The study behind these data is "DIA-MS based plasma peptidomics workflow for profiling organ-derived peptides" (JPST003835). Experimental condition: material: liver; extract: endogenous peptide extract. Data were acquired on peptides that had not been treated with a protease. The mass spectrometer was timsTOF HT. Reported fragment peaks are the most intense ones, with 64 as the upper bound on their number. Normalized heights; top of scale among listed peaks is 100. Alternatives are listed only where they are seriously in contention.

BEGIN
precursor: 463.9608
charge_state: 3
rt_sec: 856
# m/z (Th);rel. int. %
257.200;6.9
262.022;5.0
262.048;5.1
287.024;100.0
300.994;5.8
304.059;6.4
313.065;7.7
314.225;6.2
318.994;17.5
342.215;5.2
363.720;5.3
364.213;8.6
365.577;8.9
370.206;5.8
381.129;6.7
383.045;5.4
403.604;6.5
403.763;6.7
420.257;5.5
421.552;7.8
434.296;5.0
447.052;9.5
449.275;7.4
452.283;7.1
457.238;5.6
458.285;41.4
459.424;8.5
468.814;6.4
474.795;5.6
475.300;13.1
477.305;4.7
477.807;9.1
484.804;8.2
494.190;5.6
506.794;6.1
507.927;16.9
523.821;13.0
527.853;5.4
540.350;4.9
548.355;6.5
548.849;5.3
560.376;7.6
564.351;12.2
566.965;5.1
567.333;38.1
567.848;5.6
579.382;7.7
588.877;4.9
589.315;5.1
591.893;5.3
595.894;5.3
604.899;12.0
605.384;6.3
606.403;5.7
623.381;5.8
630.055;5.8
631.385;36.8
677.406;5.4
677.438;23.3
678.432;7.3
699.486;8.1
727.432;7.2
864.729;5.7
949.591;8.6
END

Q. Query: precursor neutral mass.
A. M = (m/z − 1.00728) × 3 = 1388.861 Da.

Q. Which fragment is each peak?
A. {"564.35": "y4+", "677.44": "y5+ +L", "949.59": "y8+ +SGK", "475.30": "y8++", "523.82": "y9++ +P", "567.33": "y10++ +S", "631.39": "y11++ +K", "257.20": "b2+ +KK", "548.36": "b10++", "604.90": "b11++ +L", "595.89": "b11-H2O++", "458.29": "prec-NH3+++"}

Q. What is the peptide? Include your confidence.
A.
1) KKSPSGKLRLLY | 0.99

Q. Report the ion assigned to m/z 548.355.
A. The signal at m/z 548.355 corresponds to b10++, namely the first 10 residues (KKSPSGKLRL), charge 2+.

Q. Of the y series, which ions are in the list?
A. y4, y5, y8, y9, y10 and y11.